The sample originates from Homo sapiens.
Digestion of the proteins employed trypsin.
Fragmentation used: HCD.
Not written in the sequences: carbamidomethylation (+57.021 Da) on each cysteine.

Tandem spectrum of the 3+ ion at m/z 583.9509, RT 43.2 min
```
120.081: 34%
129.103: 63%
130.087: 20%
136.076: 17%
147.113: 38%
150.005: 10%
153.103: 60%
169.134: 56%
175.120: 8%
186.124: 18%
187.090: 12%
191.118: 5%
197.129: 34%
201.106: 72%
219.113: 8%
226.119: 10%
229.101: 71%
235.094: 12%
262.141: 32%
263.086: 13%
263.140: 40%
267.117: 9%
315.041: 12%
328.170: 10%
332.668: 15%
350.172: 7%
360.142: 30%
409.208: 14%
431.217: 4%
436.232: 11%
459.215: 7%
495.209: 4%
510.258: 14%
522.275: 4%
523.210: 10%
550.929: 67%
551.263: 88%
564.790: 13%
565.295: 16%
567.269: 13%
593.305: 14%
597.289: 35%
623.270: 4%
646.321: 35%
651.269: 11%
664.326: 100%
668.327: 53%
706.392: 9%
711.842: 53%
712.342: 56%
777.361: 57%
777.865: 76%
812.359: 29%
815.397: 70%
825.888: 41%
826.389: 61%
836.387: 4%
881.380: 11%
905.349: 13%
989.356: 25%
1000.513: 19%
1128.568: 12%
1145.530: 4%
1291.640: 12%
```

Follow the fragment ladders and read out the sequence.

The precursor at m/z 583.9509, charge 3+, has a neutral mass of 1748.831 Da.

In the y series, reading runs from the C-terminus and begins at water plus a proton (19.018):
y1 147.113: +128.095 = K
y2 262.141: +115.028 = D
y3 409.208: +147.067 = F
y4 510.258: +101.050 = T
y5 597.289: +87.031 = S
y6 668.327: +71.038 = A
y7 815.397: +147.070 = F
y9 1000.513: +185.116 = a gap that may be G + K (this step gives no order)
y ion 1128.568: +128.055 = a gap that may be Q, or A + G (this step gives no order)
y ion 1291.640: +163.072 = Y
Remaining mass between the last y ion and MH+: 458.20 = an unresolved gap

b ions read from the N-terminal end; the starting point is a proton (1.007):
b2 197.129: +196.122 = a gap that may be P + V (this step gives no order)
b3 328.170: +131.041 = M
b4 459.215: +131.045 = M

These singly charged ions give only part of the sequence: [196.122 Da]MMY[128.055 Da][185.116 Da]FASTFDK.

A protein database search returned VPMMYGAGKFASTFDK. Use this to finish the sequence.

The gap of 196.122 is VP, calculated 196.121.
The gap of 128.055 is GA, calculated 128.059.
The gap of 185.116 is GK, calculated 185.116.
Whole peptide: calculated 1748.827 Da, measured 1748.831.

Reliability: 0.99
Annotated peaks: 551.263 -> y15^3 iso1, 777.865 -> y14^2 iso1, 815.397 -> y7, 550.929 -> y15^3, 129.103 -> y1-18, 826.389 -> y15^2 iso1, 777.361 -> y14^2, 169.134 -> a2, 712.342 -> y13^2 iso1, 711.842 -> y13^2, 668.327 -> y6, 825.888 -> y15^2, 147.113 -> y1, 597.289 -> y5, 646.321 -> y12^2, 120.081 -> F immonium, 197.129 -> b2, 262.141 -> y2, 360.142 -> internal-PMM, 130.087 -> y1-17, 1000.513 -> y9, 136.076 -> Y immonium, 565.295 -> y11^2 iso1, 409.208 -> y3, 510.258 -> y4, 564.790 -> y11^2, 1291.640 -> y12, 1128.568 -> y11, 651.269 -> internal-PMMYGA, 523.210 -> internal-PMMY, 328.170 -> b3, 459.215 -> b4, 431.217 -> a4